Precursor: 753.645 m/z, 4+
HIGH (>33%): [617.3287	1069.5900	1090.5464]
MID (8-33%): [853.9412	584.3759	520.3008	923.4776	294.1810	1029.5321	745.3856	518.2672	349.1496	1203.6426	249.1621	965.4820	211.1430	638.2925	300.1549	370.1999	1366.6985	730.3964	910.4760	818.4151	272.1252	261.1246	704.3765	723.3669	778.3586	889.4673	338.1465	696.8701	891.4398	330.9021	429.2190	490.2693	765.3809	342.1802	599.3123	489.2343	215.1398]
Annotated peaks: 211.1430 -> internal-LP | 272.1252 -> internal-AEA | 294.1810 -> y2 | 300.1549 -> b3 | 338.1465 -> internal-EAH | 349.1496 -> internal-NAY | 599.3123 -> b6-H2O | 617.3287 -> b6 | 723.3669 -> y19^3 | 745.3856 -> b8 | 818.4151 -> y14^2 | 853.9412 -> y15^2 | 910.4760 -> y16^2 | 1029.5321 -> b11 | 1069.5900 -> y9
Best hit: VAEAFVAGVNAYIAQTEAHPELLPPEFK (0.90)
Modifications: none
Chemical formula: C140H211N33O41
Monoisotopic mass: 3010.5440 Da
Intensity explained: 49%
Bond coverage: 10 of 27
Protein: Penicillin amidase (Peptidase S45) (Rmet_5635, Q1LBI2)
Observed mass: 3010.551 Da
Order not fixed by the main ion series: V1-E3, A4-V6, A7-G8, N10-A11, Q15-H19, P20-E26, F27-K28

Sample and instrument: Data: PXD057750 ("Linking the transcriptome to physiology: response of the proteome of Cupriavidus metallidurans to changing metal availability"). The sample comes from Cupriavidus metallidurans CH34. Conditions of this sample: medium: Tris-buffered mineral salt medium with sodium gluconate. The proteins underwent trypsin digestion. Instrument = Orbitrap Exploris 480; fragmentation = HCD.